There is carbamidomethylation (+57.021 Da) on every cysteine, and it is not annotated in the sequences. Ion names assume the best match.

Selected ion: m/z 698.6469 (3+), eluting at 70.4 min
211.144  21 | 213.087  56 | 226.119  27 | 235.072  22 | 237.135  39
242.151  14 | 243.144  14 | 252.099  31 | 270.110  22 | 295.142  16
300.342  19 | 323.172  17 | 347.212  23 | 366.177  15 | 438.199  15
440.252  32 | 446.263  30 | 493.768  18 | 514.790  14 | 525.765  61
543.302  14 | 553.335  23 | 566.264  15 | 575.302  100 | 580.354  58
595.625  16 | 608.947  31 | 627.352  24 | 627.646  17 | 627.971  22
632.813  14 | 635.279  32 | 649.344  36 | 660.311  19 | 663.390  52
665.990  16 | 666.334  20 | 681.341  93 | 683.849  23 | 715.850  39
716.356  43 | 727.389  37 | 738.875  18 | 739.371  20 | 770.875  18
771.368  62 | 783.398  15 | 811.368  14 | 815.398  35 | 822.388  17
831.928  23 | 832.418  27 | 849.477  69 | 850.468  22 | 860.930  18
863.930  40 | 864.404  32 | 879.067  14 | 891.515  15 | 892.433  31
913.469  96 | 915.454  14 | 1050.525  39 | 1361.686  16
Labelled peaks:
b2	213.087
internal GPA	226.119
internal VH	237.135
internal GAL	242.151
b3-H2O	252.099
b3	270.110
internal PGPA	323.172
b5	438.199
y9-CH4SO 2+	493.768
y9 2+	525.765
y10-CH4SO 2+	543.302
b6	566.264
y10 2+	575.302
y6	580.354
y16 3+	608.947
y11 2+	632.813
b7-H3PO4	635.279
y12-CH4SO 2+	649.344
y7-CH4SO	663.390
prec-H3PO4 3+	665.990
y12 2+	681.341
y13-H3PO4 2+	715.850
y13-H3PO4 2+ 13C	716.356
y7	727.389
y15-H3PO4 2+	815.398
y16-H3PO4 2+	863.930
y17-H3PO4 2+	892.433
y8	913.469
y9	1050.525
y12	1361.686
Best candidate: DPGPAQS(+79.97)PDVHWM(+15.99)GTGALR(+6.02)
P(correct): 99%
PTMs: phosphorylation on S7, oxidation on M13 and a heavy SILAC label on R19
Molecular formula: C80[13C]6H131N26O31PS
Calculated monoisotopic mass: 2092.9133 Da
Precursor mass error: +2.6 ppm
Backbone bonds with an ion: 11 of 18
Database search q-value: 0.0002
Protein match: Zinc finger protein 445 (ZNF445, P59923)
Location: 144-162
Neutral mass: 2092.919 Da
Stretches of unproven order: D1-P2, P4-A5, G14-R19

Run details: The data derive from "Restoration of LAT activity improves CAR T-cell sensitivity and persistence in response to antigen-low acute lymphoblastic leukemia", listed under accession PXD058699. This sample is of Homo sapiens origin. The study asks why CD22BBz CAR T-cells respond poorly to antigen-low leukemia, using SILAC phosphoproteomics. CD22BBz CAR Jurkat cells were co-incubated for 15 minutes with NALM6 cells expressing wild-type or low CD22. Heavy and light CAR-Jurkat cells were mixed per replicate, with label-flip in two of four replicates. Proteolysis: trypsin. Run on Q Exactive HF-X, fragmented with HCD.